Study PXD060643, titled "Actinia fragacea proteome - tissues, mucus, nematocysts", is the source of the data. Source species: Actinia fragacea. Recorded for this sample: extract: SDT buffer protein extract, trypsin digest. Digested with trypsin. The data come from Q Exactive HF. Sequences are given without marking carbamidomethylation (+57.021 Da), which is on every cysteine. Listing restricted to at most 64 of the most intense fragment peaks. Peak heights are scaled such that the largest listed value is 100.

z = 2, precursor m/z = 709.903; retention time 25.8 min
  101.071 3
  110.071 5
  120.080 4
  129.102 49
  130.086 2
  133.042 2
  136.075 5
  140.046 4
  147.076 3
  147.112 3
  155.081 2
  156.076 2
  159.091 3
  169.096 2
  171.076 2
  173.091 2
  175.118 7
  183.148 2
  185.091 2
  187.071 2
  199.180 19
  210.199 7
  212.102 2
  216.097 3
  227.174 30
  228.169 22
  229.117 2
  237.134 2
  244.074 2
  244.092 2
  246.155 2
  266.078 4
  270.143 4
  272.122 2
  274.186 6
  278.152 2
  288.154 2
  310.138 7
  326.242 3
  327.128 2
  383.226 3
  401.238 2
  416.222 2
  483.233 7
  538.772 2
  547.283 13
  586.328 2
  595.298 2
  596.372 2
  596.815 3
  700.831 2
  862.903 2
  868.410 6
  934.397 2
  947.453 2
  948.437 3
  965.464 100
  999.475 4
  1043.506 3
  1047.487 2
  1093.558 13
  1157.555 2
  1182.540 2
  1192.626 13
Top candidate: LIVKPSNTYEVR, secure, 99%
Mods: none; Chemical formula: C64H107N17O19; Theoretical neutral mass: 1417.7929 Da; Matched intensity: 61%; Cleavages seen: 6 of 11; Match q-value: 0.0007; From protein: Calreticulin (LOC116307343, A0A6P8J0L6); Residues: 173-184
Peaks accounted for:
  101.071 3 ?
  110.071 5 ?
  120.080 4 ?
  129.102 49 ?
  130.086 2 ?
  133.042 2 ?
  136.075 5 Y immonium
  140.046 4 ?
  147.076 3 ?
  147.112 3 ?
  155.081 2 ?
  156.076 2 ?
  159.091 3 ?
  169.096 2 ?
  171.076 2 ?
  173.091 2 ?
  175.118 7 y1
  183.148 2 ?
  185.091 2 int PS
  187.071 2 ?
  199.180 19 a2
  210.199 7 ?
  212.102 2 ?
  216.097 3 int NT
  227.174 30 b2
  228.169 22 int VK
  229.117 2 int EV
  237.134 2 ?
  244.074 2 ?
  244.092 2 ?
  246.155 2 ?
  266.078 4 ?
  270.143 4 ?
  272.122 2 ?
  274.186 6 y2
  278.152 2 ?
  288.154 2 ?
  310.138 7 ?
  326.242 3 b3
  327.128 2 ?
  383.226 3 ?
  401.238 2 ?
  416.222 2 ?
  483.233 7 y8^2
  538.772 2 y9-NH3^2
  547.283 13 y9^2
  586.328 2 ?
  595.298 2 ?
  596.372 2 ?
  596.815 3 y10^2
  700.831 2 ?
  862.903 2 ?
  868.410 6 y7
  934.397 2 ?
  947.453 2 y8-H2O
  948.437 3 y8-NH3
  965.464 100 y8
  999.475 4 ?
  1043.506 3 ?
  1047.487 2 ?
  1093.558 13 y9
  1157.555 2 ?
  1182.540 2 ?
  1192.626 13 y10